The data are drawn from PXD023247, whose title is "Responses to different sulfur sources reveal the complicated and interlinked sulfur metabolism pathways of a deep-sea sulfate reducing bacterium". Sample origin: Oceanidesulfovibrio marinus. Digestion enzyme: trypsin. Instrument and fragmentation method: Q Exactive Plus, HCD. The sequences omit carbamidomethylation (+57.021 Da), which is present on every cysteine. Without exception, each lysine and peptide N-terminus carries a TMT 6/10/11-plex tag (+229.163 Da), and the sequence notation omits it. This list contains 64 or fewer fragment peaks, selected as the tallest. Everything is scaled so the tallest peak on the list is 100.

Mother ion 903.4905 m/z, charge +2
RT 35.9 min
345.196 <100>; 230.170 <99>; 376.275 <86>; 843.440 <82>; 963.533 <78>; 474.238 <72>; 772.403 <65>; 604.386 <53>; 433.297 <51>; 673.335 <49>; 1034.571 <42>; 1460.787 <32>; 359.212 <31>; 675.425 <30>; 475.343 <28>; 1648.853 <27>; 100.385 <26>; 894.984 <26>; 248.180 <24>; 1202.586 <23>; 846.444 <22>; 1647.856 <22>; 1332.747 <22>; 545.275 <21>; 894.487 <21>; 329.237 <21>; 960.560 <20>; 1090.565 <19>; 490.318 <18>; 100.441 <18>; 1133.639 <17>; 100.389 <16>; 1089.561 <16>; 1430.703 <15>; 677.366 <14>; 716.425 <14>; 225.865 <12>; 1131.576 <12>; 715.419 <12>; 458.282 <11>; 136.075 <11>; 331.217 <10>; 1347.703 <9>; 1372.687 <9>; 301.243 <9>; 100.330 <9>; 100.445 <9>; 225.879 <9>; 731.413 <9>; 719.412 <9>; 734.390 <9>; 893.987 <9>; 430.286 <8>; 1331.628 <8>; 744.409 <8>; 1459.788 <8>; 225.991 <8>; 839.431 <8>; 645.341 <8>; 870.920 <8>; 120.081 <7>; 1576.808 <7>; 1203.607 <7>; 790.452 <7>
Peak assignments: 376.275 (y1+ +K), 475.343 (y2+ +V), 604.386 (y3+ +E), 719.412 (y4+ +D), 963.533 (y6+ +PF), 1034.571 (y7+ +A), 1133.639 (y8+ +V), 359.212 (b1+ +E), 474.238 (b2+ +D), 545.275 (b3+ +A), 673.335 (b4+ +Q), 772.403 (b5+ +V), 843.440 (b6+ +A), 1202.586 (b9+ +PFD), 1331.628 (b10+ +E), 1430.703 (b11+ +V), 331.217 (a1+), 645.341 (a4+), 744.409 (a5+), 894.487 (precursor-H2O++), 120.081 (F immonium), 230.170 (tag ion), 894.984 (precursor-H2O++ iso1)
Top candidate: EDAQVAPFDEVK
Certainty: 99%
Mods: only the fixed ones | Molecular formula: C75[13C]8H130N16[15N]2O26 | Monoisotopic mass: 1804.9613 Da | Precursor mass error: +2.9 ppm | Matched intensity: 55% | Source protein: Periplasmic chaperone PpiD (DQK91_00200, A0A6P1ZM27) | Organism: Oceanidesulfovibrio marinus